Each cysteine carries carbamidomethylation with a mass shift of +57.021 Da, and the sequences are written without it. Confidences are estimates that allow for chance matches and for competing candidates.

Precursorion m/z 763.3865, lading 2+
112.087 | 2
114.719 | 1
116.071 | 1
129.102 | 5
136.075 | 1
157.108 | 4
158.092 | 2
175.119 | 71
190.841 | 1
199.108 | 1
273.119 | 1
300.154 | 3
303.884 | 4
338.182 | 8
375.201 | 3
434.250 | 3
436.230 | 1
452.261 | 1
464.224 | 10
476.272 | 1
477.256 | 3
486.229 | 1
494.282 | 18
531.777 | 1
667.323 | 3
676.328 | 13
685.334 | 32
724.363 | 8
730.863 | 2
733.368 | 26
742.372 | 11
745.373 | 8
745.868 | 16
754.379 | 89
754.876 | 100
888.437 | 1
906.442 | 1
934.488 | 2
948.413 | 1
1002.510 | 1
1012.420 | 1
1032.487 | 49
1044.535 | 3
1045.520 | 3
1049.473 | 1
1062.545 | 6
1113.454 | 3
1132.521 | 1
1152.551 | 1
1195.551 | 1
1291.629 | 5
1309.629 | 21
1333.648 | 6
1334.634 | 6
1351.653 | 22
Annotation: 112.087 -> R-NH3 immonium, 136.075 -> Y immonium, 157.108 -> y1-H2O, 158.092 -> y1-NH3, 175.119 -> y1, 436.230 -> a4, 464.224 -> b4, 476.272 -> y3-H2O, 477.256 -> y3-NH3, 494.282 -> y3, 531.777 -> y8++, 667.323 -> b11-H2O++, 676.328 -> b11++, 754.379 -> prec-H2O++, 754.876 -> prec-NH3++, 1032.487 -> b9, 1044.535 -> y8-H2O, 1045.520 -> y8-NH3, 1062.545 -> y8, 1195.551 -> b10, 1333.648 -> b11-H2O, 1334.634 -> b11-NH3, 1351.653 -> b11
Best hit: YGSRPVWADYRR (strong)
Molecular formula: C69H100N22O18
Calculated monoisotopic mass: 1524.7586 Da
Precursor error: -0.1 ppm
Bonds covered: 4 of 11
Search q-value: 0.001
Protein match: Small ribosomal subunit protein mS40 (MRPS18B, Q9Y676)
Organism: Homo sapiens
Measured neutral mass: 1524.758 Da

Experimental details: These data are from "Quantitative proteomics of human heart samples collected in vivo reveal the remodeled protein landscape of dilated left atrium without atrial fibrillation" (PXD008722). The material is from Homo sapiens. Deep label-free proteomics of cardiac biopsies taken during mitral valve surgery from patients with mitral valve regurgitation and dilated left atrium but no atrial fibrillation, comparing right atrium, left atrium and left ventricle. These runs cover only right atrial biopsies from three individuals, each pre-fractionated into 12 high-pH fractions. Recorded for this sample: material: right atrium biopsy; clinical group: mitral valve regurgitation; fraction: 2. Proteolysis: trypsin. Note that the data were acquired on Q Exactive with HCD fragmentation.